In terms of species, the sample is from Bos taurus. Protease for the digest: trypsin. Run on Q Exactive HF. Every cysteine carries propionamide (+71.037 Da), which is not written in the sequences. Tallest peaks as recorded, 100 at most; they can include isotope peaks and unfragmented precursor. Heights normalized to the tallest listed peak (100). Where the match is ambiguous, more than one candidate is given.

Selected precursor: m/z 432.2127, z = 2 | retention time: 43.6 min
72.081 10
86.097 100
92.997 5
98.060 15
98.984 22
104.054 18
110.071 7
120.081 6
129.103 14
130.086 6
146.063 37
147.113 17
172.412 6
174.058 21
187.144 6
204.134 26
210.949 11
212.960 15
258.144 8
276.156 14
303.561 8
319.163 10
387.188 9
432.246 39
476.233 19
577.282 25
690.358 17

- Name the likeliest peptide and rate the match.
  (+42.01)-MLTAEEK
Posterior probability: 0.99
Lower-ranked matches: none

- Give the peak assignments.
  86.097 (immonium L/I) | 104.054 (immonium M) | 129.103 (y1-H2O) | 130.086 (y1-NH3) | 146.063 (a1) | 147.113 (y1) | 174.058 (b1) | 258.144 (y2-H2O) | 276.156 (y2) | 387.188 (y3-H2O) | 476.233 (y4) | 577.282 (y5) | 690.358 (y6)